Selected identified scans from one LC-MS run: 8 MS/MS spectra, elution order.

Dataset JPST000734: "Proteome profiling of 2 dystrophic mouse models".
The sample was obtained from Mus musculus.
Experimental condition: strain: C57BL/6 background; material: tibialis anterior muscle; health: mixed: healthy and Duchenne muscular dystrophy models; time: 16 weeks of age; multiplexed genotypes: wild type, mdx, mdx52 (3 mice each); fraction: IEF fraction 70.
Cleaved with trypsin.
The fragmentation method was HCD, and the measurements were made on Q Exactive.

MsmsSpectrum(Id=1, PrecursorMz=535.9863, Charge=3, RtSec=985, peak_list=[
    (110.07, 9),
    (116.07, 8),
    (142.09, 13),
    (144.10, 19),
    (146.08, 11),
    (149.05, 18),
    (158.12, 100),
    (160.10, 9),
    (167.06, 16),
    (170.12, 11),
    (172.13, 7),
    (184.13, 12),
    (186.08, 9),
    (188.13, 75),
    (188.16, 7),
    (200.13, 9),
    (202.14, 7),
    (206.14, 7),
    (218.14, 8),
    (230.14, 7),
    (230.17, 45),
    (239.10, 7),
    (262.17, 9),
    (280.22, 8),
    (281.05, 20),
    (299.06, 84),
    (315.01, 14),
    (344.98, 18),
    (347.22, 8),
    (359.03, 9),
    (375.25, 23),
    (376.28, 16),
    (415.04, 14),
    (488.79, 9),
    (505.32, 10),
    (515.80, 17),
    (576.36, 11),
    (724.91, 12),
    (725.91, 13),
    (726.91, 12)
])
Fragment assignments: 376.28 y1 | 505.32 y2 | 576.36 y3 | 515.80 b5++ | 230.17 whole tag
Shortlist: {"[TMT6plex]-K[TMT6plex]AQEDAEK[TMT6plex]": "high"}
Mods: a TMT 6/10/11-plex tag on the N-terminus, a TMT 6/10/11-plex tag on K1 and a TMT 6/10/11-plex tag on K8
Error: +1.8 ppm
Matched intensity: 14%
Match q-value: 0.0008
Protein's organism: Mus musculus

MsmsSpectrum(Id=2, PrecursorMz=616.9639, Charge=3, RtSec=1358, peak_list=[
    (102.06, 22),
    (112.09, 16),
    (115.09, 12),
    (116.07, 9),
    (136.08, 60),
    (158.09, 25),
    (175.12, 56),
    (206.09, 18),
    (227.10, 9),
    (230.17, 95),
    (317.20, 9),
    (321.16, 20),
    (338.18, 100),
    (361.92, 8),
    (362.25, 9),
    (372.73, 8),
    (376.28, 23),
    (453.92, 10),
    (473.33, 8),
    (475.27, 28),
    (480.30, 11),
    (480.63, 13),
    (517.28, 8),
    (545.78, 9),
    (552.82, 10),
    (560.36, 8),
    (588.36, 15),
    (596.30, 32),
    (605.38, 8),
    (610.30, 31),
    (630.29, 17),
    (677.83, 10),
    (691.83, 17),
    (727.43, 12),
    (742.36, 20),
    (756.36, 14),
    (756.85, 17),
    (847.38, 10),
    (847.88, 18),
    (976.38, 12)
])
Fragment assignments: 175.12 y1 | 338.18 y2 | 630.29 y4 | 976.38 y7 | 317.20 b1 | 475.27 b3 | 588.36 b4 | 372.73 b5++ | 545.78 b8++ | 610.30 b9++ | 691.83 b10++ | 756.36 b11++ | 158.09 y1-NH3 | 321.16 y2-NH3 | 727.43 b5-NH3 | 560.36 a4 | 102.06 E immonium | 112.09 R-NH3 immonium | 136.08 Y immonium | 230.17 whole tag | 756.85 b11++ iso1
Shortlist: {"[TMT6plex]-STGLREGC[Carbamidomethyl]EYEYR": "very high"}
Mods: a TMT 6/10/11-plex tag on the N-terminus and carbamidomethylation on C8
Error: +1.3 ppm
Matched intensity: 71%
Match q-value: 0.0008
Protein's organism: Mus musculus

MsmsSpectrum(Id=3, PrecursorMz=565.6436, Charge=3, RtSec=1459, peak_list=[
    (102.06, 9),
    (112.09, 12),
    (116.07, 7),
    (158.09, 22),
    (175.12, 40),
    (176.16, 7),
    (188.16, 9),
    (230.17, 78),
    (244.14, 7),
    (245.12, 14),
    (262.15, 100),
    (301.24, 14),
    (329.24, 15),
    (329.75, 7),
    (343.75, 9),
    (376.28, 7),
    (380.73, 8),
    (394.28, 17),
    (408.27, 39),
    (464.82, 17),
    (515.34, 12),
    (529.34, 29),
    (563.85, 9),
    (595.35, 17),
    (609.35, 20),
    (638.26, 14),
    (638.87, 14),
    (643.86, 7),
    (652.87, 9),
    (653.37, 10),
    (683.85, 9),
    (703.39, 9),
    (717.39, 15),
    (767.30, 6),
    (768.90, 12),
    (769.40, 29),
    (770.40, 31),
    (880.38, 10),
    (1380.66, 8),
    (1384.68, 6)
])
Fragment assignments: 175.12 y1 | 262.15 y2 | 638.26 y5 | 767.30 y6 | 880.38 y7 | 683.85 y9++ | 329.24 b1 | 343.75 b2++ | 408.27 b3++ | 464.82 b4++ | 529.34 b5++ | 609.35 b6++ | 652.87 b7++ | 717.39 b8++ | 158.09 y1-NH3 | 244.14 y2-H2O | 245.12 y2-NH3 | 643.86 b7-H2O++ | 301.24 a1 | 102.06 E immonium | 112.09 R-NH3 immonium | 230.17 whole tag | 653.37 b7++ iso1
Shortlist: {"[TMT6plex]-VK[TMT6plex]ELEC[Carbamidomethyl]SESR": "very high"}
Mods: a TMT 6/10/11-plex tag on the N-terminus, a TMT 6/10/11-plex tag on K2 and carbamidomethylation on C6
Error: +0.9 ppm
Matched intensity: 71%
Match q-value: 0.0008
Protein's organism: Mus musculus

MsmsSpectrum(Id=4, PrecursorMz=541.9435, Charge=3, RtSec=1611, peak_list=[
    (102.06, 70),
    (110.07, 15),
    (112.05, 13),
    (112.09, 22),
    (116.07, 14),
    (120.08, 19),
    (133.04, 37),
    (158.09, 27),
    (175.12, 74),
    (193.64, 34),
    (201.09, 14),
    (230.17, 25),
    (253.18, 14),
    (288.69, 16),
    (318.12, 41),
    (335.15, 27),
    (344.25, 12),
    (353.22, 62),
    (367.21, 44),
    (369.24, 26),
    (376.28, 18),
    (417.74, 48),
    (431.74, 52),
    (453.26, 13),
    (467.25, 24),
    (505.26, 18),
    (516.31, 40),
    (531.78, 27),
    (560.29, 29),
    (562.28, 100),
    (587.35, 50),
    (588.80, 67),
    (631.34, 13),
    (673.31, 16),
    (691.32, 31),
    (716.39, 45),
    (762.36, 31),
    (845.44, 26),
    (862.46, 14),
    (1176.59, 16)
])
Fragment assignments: 175.12 y1 | 335.15 y2 | 505.26 y4 | 562.28 y5 | 691.32 y6 | 762.36 y7 | 193.64 b1++ | 367.21 b4++ | 862.46 b5 | 431.74 b5++ | 467.25 b6++ | 531.78 b7++ | 560.29 b8++ | 1176.59 b9 | 588.80 b9++ | 158.09 y1-NH3 | 318.12 y2-NH3 | 673.31 y6-H2O | 516.31 b2-NH3 | 587.35 b3-NH3 | 716.39 b4-NH3 | 845.44 b5-NH3 | 201.09 internal AE | 102.06 E immonium | 112.09 R-NH3 immonium | 120.08 F immonium | 133.04 C(cam) immonium | 230.17 whole tag
Shortlist: {"[TMT6plex]-RFAEEAEGGLC[Carbamidomethyl]R": "very high"}
Mods: a TMT 6/10/11-plex tag on the N-terminus and carbamidomethylation on C11
Error: +3.0 ppm
Matched intensity: 80%
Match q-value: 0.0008
Protein's organism: Mus musculus

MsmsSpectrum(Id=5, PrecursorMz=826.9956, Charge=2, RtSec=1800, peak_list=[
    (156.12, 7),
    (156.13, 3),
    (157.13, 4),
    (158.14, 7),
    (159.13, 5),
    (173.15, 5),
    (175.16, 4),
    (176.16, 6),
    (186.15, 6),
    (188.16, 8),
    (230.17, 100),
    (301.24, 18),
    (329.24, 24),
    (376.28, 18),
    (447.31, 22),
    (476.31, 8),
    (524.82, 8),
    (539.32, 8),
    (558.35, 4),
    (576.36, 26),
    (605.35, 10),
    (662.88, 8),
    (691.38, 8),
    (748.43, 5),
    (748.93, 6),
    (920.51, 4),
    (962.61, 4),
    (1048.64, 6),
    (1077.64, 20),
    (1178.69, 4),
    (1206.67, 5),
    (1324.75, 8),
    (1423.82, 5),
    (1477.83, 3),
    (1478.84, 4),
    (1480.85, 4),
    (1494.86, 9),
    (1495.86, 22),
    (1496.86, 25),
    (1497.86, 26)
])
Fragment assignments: 376.28 y1 | 447.31 y2 | 576.36 y3 | 691.38 y4 | 1048.64 y5 | 524.82 y5++ | 1324.75 y7 | 662.88 y7++ | 329.24 b1 | 476.31 b2 | 605.35 b3 | 962.61 b4 | 1077.64 b5 | 539.32 b5++ | 1206.67 b6 | 558.35 y3-H2O | 301.24 a1 | 230.17 whole tag
Shortlist: {"[TMT6plex]-VFEK[TMT6plex]DEAK[TMT6plex]": "very high"}
Mods: a TMT 6/10/11-plex tag on the N-terminus, a TMT 6/10/11-plex tag on K4 and a TMT 6/10/11-plex tag on K8
Error: +0.8 ppm
Matched intensity: 64%
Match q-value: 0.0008
Protein's organism: Mus musculus

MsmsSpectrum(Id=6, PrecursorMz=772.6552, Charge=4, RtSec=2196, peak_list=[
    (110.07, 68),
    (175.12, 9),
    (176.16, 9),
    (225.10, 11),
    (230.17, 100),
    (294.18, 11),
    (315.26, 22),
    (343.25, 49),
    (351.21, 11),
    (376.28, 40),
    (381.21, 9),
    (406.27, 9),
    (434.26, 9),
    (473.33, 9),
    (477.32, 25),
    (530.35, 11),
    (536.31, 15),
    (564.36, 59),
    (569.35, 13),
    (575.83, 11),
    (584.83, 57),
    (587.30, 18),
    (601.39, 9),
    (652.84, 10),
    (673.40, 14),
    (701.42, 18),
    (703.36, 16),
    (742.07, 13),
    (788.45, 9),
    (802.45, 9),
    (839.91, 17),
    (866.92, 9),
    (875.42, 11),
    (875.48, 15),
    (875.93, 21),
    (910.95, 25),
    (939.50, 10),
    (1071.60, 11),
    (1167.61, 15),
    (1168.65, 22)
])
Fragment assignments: 376.28 y1 | 477.32 y2 | 564.36 y3 | 701.42 y4 | 351.21 y4++ | 788.45 y5 | 875.48 y6 | 1071.60 y8 | 536.31 y8++ | 1168.65 y9 | 584.83 y9++ | 343.25 b1 | 569.35 b3 | 1167.61 b9 | 652.84 b10++ | 703.36 b11++ | 839.91 b14++ | 875.42 b15++ | 910.95 b16++ | 575.83 y9-H2O++ | 315.26 a1 | 225.10 internal SH | 294.18 internal VPP | 381.21 internal PPVS | 110.07 H immonium | 230.17 whole tag | 875.93 b15++ iso1
Shortlist: {"[TMT6plex]-LPEGPSIEDHTSEGAAVPPVSSHSTK[TMT6plex]": "very high"}
Mods: a TMT 6/10/11-plex tag on the N-terminus and a TMT 6/10/11-plex tag on K26
Error: -0.3 ppm
Matched intensity: 83%
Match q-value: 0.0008
Protein's organism: Mus musculus

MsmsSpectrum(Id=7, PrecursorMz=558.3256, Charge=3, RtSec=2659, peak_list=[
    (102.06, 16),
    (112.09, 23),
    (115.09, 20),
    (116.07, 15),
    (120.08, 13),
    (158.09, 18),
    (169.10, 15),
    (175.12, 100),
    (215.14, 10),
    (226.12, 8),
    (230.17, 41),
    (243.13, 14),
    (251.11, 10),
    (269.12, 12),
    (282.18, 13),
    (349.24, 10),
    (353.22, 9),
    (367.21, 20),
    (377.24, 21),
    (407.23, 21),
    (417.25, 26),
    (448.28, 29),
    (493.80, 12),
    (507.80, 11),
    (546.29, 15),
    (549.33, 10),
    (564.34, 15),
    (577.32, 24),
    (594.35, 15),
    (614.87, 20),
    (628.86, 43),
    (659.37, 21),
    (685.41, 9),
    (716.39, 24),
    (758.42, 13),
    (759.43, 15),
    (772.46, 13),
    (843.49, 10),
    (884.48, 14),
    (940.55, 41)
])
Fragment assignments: 175.12 y1 | 417.25 y3 | 546.29 y4 | 659.37 y5 | 772.46 y6 | 843.49 y7 | 940.55 y8 | 377.24 b1 | 448.28 b2 | 577.32 b3 | 367.21 b4++ | 507.80 b7++ | 564.34 b8++ | 628.86 b9++ | 685.41 b10++ | 158.09 y1-NH3 | 716.39 b4-NH3 | 407.23 b5-NH3++ | 884.48 b6-NH3 | 349.24 a1 | 549.33 a3 | 169.10 internal PA | 215.14 internal LE-CO | 243.13 internal LE | 282.18 internal PAL | 102.06 E immonium | 112.09 R-NH3 immonium | 120.08 F immonium | 230.17 whole tag
Shortlist: {"[TMT6plex]-FAERPALLELER": "very high"}
Mods: a TMT 6/10/11-plex tag on the N-terminus
Error: +2.3 ppm
Matched intensity: 81%
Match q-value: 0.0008
Protein's organism: Mus musculus

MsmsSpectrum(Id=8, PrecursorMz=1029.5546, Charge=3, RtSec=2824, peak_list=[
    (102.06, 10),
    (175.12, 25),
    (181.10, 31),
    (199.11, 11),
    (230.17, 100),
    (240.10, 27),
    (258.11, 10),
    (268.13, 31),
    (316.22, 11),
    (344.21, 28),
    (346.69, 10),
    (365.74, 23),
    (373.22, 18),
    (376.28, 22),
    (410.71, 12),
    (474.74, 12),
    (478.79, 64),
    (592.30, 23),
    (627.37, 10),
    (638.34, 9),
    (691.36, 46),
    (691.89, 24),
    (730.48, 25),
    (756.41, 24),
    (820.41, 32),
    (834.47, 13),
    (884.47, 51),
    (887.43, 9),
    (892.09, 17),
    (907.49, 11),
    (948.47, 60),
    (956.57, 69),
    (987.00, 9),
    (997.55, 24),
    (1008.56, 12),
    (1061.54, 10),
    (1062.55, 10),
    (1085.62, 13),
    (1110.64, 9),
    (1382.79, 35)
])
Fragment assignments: 175.12 y1 | 373.22 y3 | 730.48 y4 | 365.74 y4++ | 956.57 y6 | 478.79 y6++ | 1085.62 y7 | 1382.79 y10 | 691.89 y10++ | 834.47 y13++ | 344.21 b1 | 592.30 b3 | 691.36 b4 | 820.41 b5 | 948.47 b6 | 1061.54 b7 | 627.37 b4-CH4SO | 756.41 b5-CH4SO | 884.47 b6-CH4SO | 997.55 b7-CH4SO | 1110.64 b8-CH4SO | 316.22 a1 | 181.10 internal PT-H2O | 199.11 internal PT | 240.10 internal EQ-H2O | 258.11 internal EQ | 102.06 E immonium | 230.17 whole tag | 1062.55 b7 iso1
Shortlist: {"[TMT6plex]-NM[Oxidation]TVEQLLTGSPTSPTVEPEK[TMT6plex]PTR": "very high"}
Mods: a TMT 6/10/11-plex tag on the N-terminus, oxidation on M2 and a TMT 6/10/11-plex tag on K21
Error: +1.6 ppm
Matched intensity: 84%
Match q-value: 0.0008
Protein's organism: Mus musculus